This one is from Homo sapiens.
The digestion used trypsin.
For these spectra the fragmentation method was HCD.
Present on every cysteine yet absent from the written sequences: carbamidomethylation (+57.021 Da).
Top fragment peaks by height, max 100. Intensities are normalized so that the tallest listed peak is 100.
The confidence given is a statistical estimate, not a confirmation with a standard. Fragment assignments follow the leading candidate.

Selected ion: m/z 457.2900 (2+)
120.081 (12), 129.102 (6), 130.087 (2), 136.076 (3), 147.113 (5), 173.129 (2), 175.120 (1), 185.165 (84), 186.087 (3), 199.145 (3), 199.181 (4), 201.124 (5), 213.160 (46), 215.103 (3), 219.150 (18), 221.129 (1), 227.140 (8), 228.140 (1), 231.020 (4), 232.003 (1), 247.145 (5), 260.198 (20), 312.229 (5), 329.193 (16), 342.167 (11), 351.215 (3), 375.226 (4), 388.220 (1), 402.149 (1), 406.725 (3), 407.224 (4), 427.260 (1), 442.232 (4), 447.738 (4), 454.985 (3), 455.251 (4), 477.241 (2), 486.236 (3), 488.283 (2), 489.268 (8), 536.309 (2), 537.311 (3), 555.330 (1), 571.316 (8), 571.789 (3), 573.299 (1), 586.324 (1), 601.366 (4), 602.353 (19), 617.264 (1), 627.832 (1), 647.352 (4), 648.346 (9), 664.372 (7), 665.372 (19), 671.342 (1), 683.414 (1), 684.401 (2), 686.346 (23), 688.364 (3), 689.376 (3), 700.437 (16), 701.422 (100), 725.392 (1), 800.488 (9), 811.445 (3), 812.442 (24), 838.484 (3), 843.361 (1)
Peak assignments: 147.113 -> y(1); 260.198 -> y(2); 375.226 -> y(3); 489.268 -> y(4); 602.353 -> y(5); 701.422 -> y(6); 351.215 -> y(6)++; 800.488 -> y(7); 213.160 -> b(2); 312.229 -> b(3); 129.102 -> y(1)-H2O; 130.087 -> y(1)-NH3; 684.401 -> y(6)-NH3; 185.165 -> a(2); 199.145 -> VV internal; 442.232 -> VLNN[Deamidated] internal
Best match: LVVLNN[Deamidated]LK, probability 0.95
Modified residues: deamidation on N6 | Monoisotopic mass: 912.5644 Da | Error: +1.1 ppm | Matched intensity: 54% | From protein: Volume-regulated anion channel subunit LRRC8B (LRRC8B, Q6P9F7) | Organism: Homo sapiens